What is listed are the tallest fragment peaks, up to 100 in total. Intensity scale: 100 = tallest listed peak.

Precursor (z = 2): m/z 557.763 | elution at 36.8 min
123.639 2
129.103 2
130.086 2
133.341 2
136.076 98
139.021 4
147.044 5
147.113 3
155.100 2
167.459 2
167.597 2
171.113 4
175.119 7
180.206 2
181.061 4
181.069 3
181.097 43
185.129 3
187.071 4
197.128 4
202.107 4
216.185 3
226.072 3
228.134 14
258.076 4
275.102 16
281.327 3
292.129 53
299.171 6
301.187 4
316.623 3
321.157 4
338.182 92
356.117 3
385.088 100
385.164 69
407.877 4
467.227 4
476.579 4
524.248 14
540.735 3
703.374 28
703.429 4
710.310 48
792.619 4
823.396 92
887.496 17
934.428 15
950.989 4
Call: YQLGEADYR
Match confidence: 99%
PTMs: none | Molecular formula: C49H71N13O17 | Calculated mass: 1113.5091 Da | Matched intensity: 56% | Organism: Candidatus Thiodictyon | Observed mass: 1113.511 Da
Matched peaks: {"imm. Y": 136.076, "y2": 338.182, "y7": 823.396, "b2": 292.129, "y6": 710.310, "b2-17": 275.102, "y8-17": 934.428, "y4": 524.248, "y1": 175.119, "QLG internal": 299.171, "y8-18^2": 467.227, "y2-17": 321.157, "GE internal": 187.071, "LG internal": 171.113}

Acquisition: The sample was obtained from Candidatus Thiodictyon syntrophicum str. Cad16. The sample: strain: Cad16T; genome: GCA_002813775.1; material: cells from in situ dialysis bag culture; medium: autotrophic Pfennig's medium II; setting: Lake Cadagno chemocline, in situ. Proteins were cut into peptides with trypsin. Instrument and fragmentation method: Q Exactive, HCD.